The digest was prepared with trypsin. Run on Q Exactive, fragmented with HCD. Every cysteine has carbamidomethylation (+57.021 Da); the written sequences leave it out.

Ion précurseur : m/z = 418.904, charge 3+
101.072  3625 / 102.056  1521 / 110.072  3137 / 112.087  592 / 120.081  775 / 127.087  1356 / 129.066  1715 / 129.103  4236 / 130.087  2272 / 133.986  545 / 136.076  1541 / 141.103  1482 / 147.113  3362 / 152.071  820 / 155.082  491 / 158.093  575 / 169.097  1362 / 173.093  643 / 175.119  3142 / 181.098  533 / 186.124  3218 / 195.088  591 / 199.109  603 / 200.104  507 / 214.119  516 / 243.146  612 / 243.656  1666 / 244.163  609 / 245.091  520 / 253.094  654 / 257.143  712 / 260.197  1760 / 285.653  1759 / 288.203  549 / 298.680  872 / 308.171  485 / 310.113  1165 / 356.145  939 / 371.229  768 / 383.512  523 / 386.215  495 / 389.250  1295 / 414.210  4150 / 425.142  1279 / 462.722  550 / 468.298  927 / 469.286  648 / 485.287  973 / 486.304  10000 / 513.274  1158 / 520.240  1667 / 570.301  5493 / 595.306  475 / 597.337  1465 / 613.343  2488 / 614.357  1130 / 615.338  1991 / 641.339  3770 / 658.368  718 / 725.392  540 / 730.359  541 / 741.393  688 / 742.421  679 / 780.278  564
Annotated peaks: 175.119 y1, 288.203 y2, 389.250 y3, 486.304 y4, 243.656 y4 2+, 614.357 y5, 742.421 y7, 414.210 b3, 513.274 b4, 257.143 b4 2+, 570.301 b5, 285.653 b5 2+, 641.339 b6, 158.093 y1-NH3, 186.124 y3-H2O 2+, 468.298 y4-H2O, 597.337 y5-NH3, 298.680 y5-H2O 2+, 725.392 y7-NH3, 386.215 a3, 485.287 a4, 613.343 a6, 129.066 internal-GA, 181.098 internal-PT-H2O, 199.109 internal-PT, 200.104 internal-AQ, 101.072 Imm-Q, 102.056 Imm-E, 112.087 Imm-R-NH3
Likeliest peptide: REQVGAQPTLR
Certainty: 0.99
Alternatives: none in contention
Explained intensity: 58% | Measured neutral mass: 1253.690 Da | Residues whose order the peaks leave open: R1-Q3